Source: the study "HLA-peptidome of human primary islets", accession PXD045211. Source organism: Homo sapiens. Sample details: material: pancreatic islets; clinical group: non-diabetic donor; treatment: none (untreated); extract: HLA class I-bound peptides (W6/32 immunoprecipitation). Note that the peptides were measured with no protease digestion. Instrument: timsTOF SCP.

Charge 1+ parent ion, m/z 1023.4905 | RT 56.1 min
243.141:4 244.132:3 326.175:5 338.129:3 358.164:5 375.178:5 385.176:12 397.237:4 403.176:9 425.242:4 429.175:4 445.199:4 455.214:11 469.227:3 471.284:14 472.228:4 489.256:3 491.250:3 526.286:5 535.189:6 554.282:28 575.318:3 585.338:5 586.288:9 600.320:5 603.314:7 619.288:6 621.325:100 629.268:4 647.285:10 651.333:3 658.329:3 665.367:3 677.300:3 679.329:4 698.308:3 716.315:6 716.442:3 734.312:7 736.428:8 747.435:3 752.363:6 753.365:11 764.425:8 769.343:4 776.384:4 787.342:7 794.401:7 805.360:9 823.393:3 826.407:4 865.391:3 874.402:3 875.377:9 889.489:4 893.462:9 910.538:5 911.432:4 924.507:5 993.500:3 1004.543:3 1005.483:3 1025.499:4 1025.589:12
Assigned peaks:
621.325  y6
752.363  y7
403.176  b4
647.285  b6
734.312  b7
805.360  b8
603.314  y6-H2O
629.268  b6-H2O
716.315  b7-H2O
787.342  b8-H2O
244.132  a3
619.288  a6
1005.483  parent-H2O
ID: SPSMPFSASL
Posterior probability: 99%
Mods: none
Formula: C45H70N10O15S
Bond coverage: 5 of 9
Stretches of unproven order: S1-S3, P5-F6, S9-L10